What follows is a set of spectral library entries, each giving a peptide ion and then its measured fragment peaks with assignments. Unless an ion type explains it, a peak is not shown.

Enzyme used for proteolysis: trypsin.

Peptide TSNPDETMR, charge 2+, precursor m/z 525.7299
[74.060, 52][a1]  [84.045, 7][Imm-E-H2O]
[87.055, 100][Imm-N]  [102.055, 8][Imm-E]
[104.053, 13][Imm-M]  [161.092, 26][a2]
[171.076, 6][b2-H2O]  [175.119, 15][y1]
[189.087, 24][b2]  [303.128, 2][b3]
[306.159, 7][y2]  [365.665, 3][y6-H2O(2+)]
[374.667, 44][y6(2+)]  [407.207, 12][y3]
[431.689, 3][y7(2+)]  [518.243, 2][y4-H2O]
[536.250, 23][y4]  [633.267, 3][y5-H2O]
[651.274, 19][y5]  [748.329, 99][y6]
[862.372, 20][y7]
Assignment confidence: high, 99%

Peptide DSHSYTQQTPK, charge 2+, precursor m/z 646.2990
[101.071, 5][Imm-Q]  [110.071, 77][Imm-H]
[129.102, 25][y1-H2O]  [130.086, 5][y1-NH3]
[147.113, 21][y1]  [197.103, 4][internal SH-CO]
[225.098, 26][internal SH]  [226.155, 23][y2-H2O]
[230.113, 5][internal TQ]  [244.165, 100][y2]
[312.130, 5][a3]  [322.114, 26][b3-H2O]
[340.126, 37][b3]  [345.213, 22][y3]
[358.171, 5][internal TQQ]  [401.161, 4][b7-H2O(2+)]
[409.145, 7][b4-H2O]  [427.158, 19][b4]
[536.265, 21][y9-H2O(2+)]  [545.269, 26][y9(2+)]
[572.209, 16][b5-H2O]  [588.785, 12][y10(2+)]
[637.294, 28][prec-H2O(2+)]  [673.258, 5][b6-H2O]
[702.380, 16][y6]  [819.323, 6][b7]
[865.440, 29][y7]  [947.379, 7][b8]
[952.470, 50][y8]  [1030.416, 8][b9-H2O]
[1048.429, 12][b9]
Assignment confidence: high, 99%